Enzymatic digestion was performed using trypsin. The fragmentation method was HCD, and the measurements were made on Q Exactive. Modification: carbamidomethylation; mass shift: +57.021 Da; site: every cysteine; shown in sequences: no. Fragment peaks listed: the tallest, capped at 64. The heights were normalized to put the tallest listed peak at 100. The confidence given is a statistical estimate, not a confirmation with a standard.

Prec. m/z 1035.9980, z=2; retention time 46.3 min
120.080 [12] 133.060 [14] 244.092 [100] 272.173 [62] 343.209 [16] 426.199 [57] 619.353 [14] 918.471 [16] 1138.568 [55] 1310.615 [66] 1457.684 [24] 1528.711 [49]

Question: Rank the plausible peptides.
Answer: DQISVAFGDGYGNQIYAPR
Match confidence: 99%

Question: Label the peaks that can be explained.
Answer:
m/z 272.17: y2 +PR
m/z 343.21: y3 +A
m/z 619.35: y5 +IY
m/z 918.47: y8 +GNQ
m/z 1138.57: y10 +GY
m/z 1310.62: y12 +GD
m/z 1457.68: y13 +F
m/z 1528.71: y14 +A
m/z 244.09: b2 +DQ
m/z 426.20: b4-H2O
m/z 120.08: F immonium

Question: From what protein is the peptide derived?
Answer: Embryo-specific protein ATS3B (ATS3B, Q6NPM5), residues 66 to 84; it is shared, with other genes numbering 1.

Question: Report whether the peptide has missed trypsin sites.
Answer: No.

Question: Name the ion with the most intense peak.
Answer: Peak m/z 244.092 -> b2: the first 2 residues (DQ), charge 1+.